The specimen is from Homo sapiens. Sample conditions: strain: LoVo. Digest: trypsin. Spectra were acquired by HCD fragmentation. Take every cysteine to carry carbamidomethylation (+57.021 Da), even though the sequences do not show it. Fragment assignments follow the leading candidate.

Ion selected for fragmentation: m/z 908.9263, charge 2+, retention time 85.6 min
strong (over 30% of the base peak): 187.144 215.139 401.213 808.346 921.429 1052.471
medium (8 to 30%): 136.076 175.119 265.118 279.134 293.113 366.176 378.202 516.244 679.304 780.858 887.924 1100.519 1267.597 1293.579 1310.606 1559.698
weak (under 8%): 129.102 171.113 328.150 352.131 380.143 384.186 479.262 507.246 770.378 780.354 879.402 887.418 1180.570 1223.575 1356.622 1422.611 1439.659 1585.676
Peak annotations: 175.119 is y1+ | 401.213 is y3+ | 516.244 is y4+ | 679.304 is y5+ | 808.346 is y6+ | 921.429 is y7+ | 1052.471 is y8+ | 1223.575 is y9+ | 1310.606 is y10+ | 1439.659 is y11+ | 215.139 is b2+ | 378.202 is b3+ | 507.246 is b4+ | 384.186 is y3-NH3+ | 1293.579 is y10-NH3+ | 1422.611 is y11-NH3+ | 1585.676 is y12-NH3+ | 187.144 is a2+ | 265.118 is internal-YE-CO | 293.113 is internal-YE | 380.143 is internal-YES | 136.076 is immonium Y
Peptide: TIYESK(+43.01)MIEYDPER 50%; (+43.01)-TIYESKMIEYDPER 45%
Positional isomers that this scan does not fully resolve.
Protein match: H/ACA ribonucleoprotein complex subunit DKC1 (DKC1, O60832) | Taxon: Homo sapiens | Precursor neutral mass: 1815.838 Da